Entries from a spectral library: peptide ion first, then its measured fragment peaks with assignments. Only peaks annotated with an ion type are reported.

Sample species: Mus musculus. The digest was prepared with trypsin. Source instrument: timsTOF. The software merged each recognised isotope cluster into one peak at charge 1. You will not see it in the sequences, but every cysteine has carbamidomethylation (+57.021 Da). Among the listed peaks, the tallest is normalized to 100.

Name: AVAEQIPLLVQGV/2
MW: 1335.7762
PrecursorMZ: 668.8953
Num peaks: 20
101.0714 65 imm. Q
102.0554 29 imm. E
118.0867 40 y1
143.1181 100 a2
171.1129 71 b2
175.1068 32 y2
242.1501 37 b3
285.1559 93 y3-H2O
286.1378 26 y3-NH3
303.1662 45 y3
324.2283 74 IPL internal
329.1457 48 AEQ internal
371.1933 25 b4
423.2972 39 PLLV internal
499.2524 35 b5
551.3562 26 PLLVQ internal
612.3353 55 b6
725.4562 39 y7
822.4761 32 b8
935.5554 23 b9
Reliability: 99%

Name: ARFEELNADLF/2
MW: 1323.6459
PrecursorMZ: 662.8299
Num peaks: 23
102.0554 7 imm. E
120.0810 78 imm. F
159.0764 2 AD-CO internal
166.0862 26 y1
186.0873 8 NA internal
187.0714 4 AD internal
201.1234 13 DL-CO internal
211.1186 3 b2-NH3
229.1182 5 DL internal
279.1701 11 y2
301.1134 5 NAD internal
414.1985 2 LNAD internal
504.2574 7 b4
633.2991 20 b5
718.3883 3 a6
746.3814 15 b6
860.4231 20 b7
903.4691 5 a8
914.4390 2 b8-NH3
931.4643 9 b8
1029.4696 3 b9-NH3
1046.4893 100 b9
1159.5808 4 b10
Reliability: 99%

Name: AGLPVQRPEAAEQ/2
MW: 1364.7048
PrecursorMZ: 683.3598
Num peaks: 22
101.0715 17 a2
102.0555 20 imm. E
129.0662 7 b2
130.0501 34 y1-NH3
147.0765 85 y1
242.1502 11 b3
258.1086 33 y2-H2O
276.1182 7 y2
325.1866 8 PVQ internal
481.2879 8 PVQR internal
644.2883 7 y6
722.4327 6 b7
800.3874 13 y7
911.4223 7 y8-NH3
928.4457 24 y8
1027.5167 12 y9
1062.6021 10 a11
1090.6003 18 b11
1106.5570 20 y10-H2O
1124.5701 100 y10
1191.6512 8 a12
1219.6407 23 b12
Reliability: 99%

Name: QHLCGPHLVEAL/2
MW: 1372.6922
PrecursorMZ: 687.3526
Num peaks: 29
101.0715 20 a1
110.0716 40 imm. H
132.1020 40 y1
201.1235 36 VE-CO internal
203.1391 23 y2
213.1596 12 LV internal
229.1182 69 VE internal
248.1140 28 b2-H2O
249.0981 100 b2-NH3
266.1250 25 b2
300.1558 11 VEA internal
314.1695 11 y3-H2O
362.1816 25 b3-NH3
379.2075 18 b3
406.6846 92 b7-H2O++
463.2272 50 b8-H2O++
512.7604 24 b9-H2O++
577.2822 44 b10-H2O++
612.8026 14 b11-H2O++
613.2890 15 b11-NH3++
812.3651 18 b7-H2O
813.3439 36 b7-NH3
830.3724 41 b7
926.4329 89 b8-NH3
943.4564 32 b8
977.4833 12 y9-H2O
1025.5004 37 b9-NH3
1108.5784 16 y10
1154.5436 57 b10-NH3
Reliability: 99%